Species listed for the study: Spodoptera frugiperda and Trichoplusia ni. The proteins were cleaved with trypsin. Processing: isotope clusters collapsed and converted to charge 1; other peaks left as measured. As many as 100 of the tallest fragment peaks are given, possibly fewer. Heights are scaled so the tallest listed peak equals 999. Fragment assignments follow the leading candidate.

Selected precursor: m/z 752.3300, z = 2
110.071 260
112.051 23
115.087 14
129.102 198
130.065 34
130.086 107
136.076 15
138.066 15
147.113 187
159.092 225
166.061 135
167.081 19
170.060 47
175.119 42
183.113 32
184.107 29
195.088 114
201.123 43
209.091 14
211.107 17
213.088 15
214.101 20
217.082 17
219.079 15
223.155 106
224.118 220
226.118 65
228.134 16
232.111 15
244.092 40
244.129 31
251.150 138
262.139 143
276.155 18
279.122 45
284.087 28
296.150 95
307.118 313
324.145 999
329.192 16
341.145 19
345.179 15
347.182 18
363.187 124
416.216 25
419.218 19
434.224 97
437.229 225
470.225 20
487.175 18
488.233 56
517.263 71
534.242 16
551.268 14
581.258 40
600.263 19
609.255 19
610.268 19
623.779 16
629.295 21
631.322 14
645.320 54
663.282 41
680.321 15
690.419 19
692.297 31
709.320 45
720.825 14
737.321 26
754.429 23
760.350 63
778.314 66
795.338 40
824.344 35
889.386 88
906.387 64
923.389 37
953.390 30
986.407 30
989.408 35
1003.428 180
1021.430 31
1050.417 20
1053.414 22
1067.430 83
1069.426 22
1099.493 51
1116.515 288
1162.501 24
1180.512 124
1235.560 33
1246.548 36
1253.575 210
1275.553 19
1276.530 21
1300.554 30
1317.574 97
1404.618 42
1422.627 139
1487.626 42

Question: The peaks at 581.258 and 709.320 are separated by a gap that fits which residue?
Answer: Subtraction gives 128.062, which matches the residue mass of glutamine (Q) (128.059).

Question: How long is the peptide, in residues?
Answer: The peptide has 12 residues.

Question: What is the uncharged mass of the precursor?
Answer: 1502.645 Da = 2 × (m/z − 1.00728).

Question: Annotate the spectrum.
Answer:
| m/z | ion |
|---|---|
| 147.113 | y1 |
| 262.139 | y2 |
| 363.187 | y3 |
| 434.224 | y4 |
| 581.258 | y5 |
| 709.320 | y6 |
| 824.344 | y7 |
| 953.390 | y8 |
| 1067.430 | y9 |
| 1180.512 | y10 |
| 1317.574 | y11 |
| 324.145 | b2 |
| 437.229 | b3 |
| 551.268 | b4 |
| 680.321 | b5 |
| 795.338 | b6 |
| 129.102 | y1-H2O |
| 130.086 | y1-NH3 |
| 244.129 | y2-H2O |
| 345.179 | y3-H2O |
| 416.216 | y4-H2O |
| 517.263 | y5-CH4SO |
| 645.320 | y6-CH4SO |
| 692.297 | y6-NH3 |
| 760.350 | y7-CH4SO |
| 889.386 | y8-CH4SO |
| 1003.428 | y9-CH4SO |
| 1116.515 | y10-CH4SO |
| 1162.501 | y10-H2O |
| 1253.575 | y11-CH4SO |
| 1300.554 | y11-NH3 |
| 419.218 | b3-H2O |
| 534.242 | b4-NH3 |
| 663.282 | b5-NH3 |
| 778.314 | b6-NH3 |
| 1053.414 | b8-NH3 |
| 296.150 | a2 |
| 217.082 | int(TD) |
| 219.079 | int(M(ox)A) |
| 223.155 | int(HL-CO) |
| 228.134 | int(LN) |
| 244.092 | int(NE) |
| 251.150 | int(HL) |
| 487.175 | int(NEDQ) |
| 110.071 | Imm-H |
| 159.092 | Imm-W |

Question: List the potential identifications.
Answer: WHLNEDQM(ox)ATDK
Chance of being right: 0.99

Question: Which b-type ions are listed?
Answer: b2, b3, b4, b5 and b6.

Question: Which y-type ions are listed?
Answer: y1, y2, y3, y4, y5, y6, y7, y8, y9, y10 and y11.

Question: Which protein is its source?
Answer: Transaldolase (LOC118263320, A0A9R0EG24, Spodoptera frugiperda), residues 295 to 306 (not unique: other genes encoding it, 2).

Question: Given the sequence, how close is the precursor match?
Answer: The theoretical m/z is 752.3303, which gives an error of -0.4 ppm.